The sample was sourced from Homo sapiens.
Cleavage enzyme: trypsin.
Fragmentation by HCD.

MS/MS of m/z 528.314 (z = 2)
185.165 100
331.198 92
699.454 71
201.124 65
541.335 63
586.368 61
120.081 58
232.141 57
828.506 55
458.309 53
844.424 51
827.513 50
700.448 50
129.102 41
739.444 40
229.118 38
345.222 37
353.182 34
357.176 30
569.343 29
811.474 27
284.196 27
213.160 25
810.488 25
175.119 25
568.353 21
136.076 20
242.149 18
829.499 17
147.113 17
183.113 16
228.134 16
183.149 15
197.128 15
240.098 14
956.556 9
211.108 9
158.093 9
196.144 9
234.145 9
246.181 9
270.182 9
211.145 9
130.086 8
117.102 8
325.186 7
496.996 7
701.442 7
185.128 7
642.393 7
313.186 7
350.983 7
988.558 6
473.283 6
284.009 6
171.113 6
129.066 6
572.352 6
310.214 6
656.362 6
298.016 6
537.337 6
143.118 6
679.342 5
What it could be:
1. VQ[+0.9840]QIQLLGR - 55%
2. VQQ[+0.9840]IQLLGR - 40%
Localization is not certain.
Precursor neutral mass: 1054.613 Da
Annotation, taking the likeliest candidate:
158.093 y1-NH3
175.119 y1
201.124 a2
211.108 b2-H2O
229.118 b2
232.141 y2
284.196 LLG internal
345.222 y3
357.176 b3
458.309 y4
569.343 y5-NH3
586.368 y5
699.454 y6
810.488 y7-NH3
827.513 y7
956.556 y8